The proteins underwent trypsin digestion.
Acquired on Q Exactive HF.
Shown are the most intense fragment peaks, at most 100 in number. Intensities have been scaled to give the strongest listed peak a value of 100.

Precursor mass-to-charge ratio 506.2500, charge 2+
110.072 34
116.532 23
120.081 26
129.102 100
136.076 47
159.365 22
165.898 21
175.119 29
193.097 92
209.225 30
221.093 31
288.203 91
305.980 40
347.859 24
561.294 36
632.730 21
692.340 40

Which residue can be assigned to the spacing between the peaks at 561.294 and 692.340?
gap=131.046; residue=methionine (M); residue mass=131.040

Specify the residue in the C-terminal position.
R, arginine.

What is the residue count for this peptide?
9 residues long.

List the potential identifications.
* GYVMASDLR (prob. 0.99)

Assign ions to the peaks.
193.10: a2
288.20: y2
136.08: imm(Y)
692.34: y6
561.29: y5
221.09: b2
175.12: y1

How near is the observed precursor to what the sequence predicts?
A theoretical m/z of 506.2500 puts the error at -0.1 ppm.

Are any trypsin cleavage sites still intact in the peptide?
Missed cleavages: none.

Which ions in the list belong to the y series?
y1, y2, y5 and y6.